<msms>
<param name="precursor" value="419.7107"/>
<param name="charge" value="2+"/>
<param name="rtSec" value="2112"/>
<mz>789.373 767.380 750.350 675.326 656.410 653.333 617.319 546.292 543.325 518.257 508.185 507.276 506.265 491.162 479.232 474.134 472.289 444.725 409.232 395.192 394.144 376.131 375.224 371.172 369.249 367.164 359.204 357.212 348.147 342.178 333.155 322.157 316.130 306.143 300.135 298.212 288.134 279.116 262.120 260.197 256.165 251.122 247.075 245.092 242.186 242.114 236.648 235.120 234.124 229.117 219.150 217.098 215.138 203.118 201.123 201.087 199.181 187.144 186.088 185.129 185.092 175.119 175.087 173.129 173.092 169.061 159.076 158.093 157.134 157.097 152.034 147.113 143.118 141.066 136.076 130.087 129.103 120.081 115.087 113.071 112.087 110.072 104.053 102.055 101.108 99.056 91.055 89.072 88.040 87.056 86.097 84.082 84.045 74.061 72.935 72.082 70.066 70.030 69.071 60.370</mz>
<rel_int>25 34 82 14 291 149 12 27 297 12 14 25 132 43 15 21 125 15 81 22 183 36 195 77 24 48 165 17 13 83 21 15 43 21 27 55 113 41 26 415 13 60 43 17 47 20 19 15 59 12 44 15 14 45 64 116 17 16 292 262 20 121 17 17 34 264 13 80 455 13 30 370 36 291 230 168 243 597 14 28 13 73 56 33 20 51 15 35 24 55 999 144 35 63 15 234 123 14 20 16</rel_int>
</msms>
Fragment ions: 147.113: y1 | 260.197: y2 | 375.224: y3 | 506.265: y4 | 653.333: y5 | 767.380: y6 | 186.088: b2 | 333.155: b3 | 129.103: y1-H2O | 130.087: y1-NH3 | 242.186: y2-H2O | 357.212: y3-H2O | 750.350: y6-NH3 | 169.061: b2-NH3 | 316.130: b3-NH3 | 158.093: a2 | 201.123: int(DL-CO) | 229.117: int(DL) | 234.124: int(NF-CO) | 247.075: int(MD) | 251.122: int(FM-CO) | 262.120: int(NF) | 279.116: int(FM) | 394.144: int(FMD) | 508.185: int(NFMD) | 84.082: imm K-NH3 | 86.097: imm L/I | 87.056: imm N | 88.040: imm D | 101.108: imm K | 104.053: imm M | 120.081: imm F
What it could be:
1) ANFMDLK (0.99)
PTMs: none | Elemental formula: C37H59N9O11S | Precursor mass error: +1.6 ppm | Intensity explained: 53% | Bond coverage: 6 of 6 | Measured neutral mass: 837.407 Da | Residues the ladder does not order: none

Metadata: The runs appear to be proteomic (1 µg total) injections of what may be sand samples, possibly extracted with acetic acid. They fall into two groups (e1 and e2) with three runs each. Proteolytic enzyme: trypsin. Ions fragmented via HCD.